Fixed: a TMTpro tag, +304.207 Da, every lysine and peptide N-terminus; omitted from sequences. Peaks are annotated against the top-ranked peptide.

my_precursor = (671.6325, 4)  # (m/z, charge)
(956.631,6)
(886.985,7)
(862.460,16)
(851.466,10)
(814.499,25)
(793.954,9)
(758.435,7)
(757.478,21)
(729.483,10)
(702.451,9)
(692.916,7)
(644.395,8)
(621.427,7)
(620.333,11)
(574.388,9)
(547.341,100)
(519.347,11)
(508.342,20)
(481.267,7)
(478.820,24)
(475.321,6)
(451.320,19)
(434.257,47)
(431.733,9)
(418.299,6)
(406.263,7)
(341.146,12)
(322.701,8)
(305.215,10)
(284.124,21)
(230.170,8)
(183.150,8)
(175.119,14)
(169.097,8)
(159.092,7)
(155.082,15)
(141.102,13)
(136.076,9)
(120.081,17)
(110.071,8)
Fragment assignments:
* 175.119 = y(1) +R
* 956.631 = y(5)
* 478.820 = y(5)++
* 692.916 = y(9)++
* 758.435 = y(10)++ +M
* 793.954 = y(11)++ +A
* 851.466 = y(12)++ +D
* 886.985 = y(13)++ +A
* 434.257 = b(1) +E
* 547.341 = b(2) +L
* 644.395 = b(3) +P
* 757.478 = b(4) +L
* 814.499 = b(5) +G
* 406.263 = a(1)
* 519.347 = a(2)
* 729.483 = a(4)
* 141.102 = internal PA-CO
* 155.082 = internal GP
* 169.097 = internal PA
* 284.124 = internal PAD
* 341.146 = internal GPAD
* 110.071 = imm H
* 305.215 = whole tag
Shortlist:
1. ELPLGPADAMELADHLVKR	almost certain, 99%
Elemental formula: C107[13C]14H201N27[15N]4O34S; Share of listed intensity explained: 69%; Organism: Homo sapiens

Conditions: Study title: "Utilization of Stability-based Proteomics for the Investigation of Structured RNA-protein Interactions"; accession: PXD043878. The analysed material came from Homo sapiens. The sample: strain: LNCaP; material: nuclear lysate. Protein digestion was performed with trypsin. The peptide ions were fragmented by HCD; the mass spectrometer was Orbitrap Exploris 480.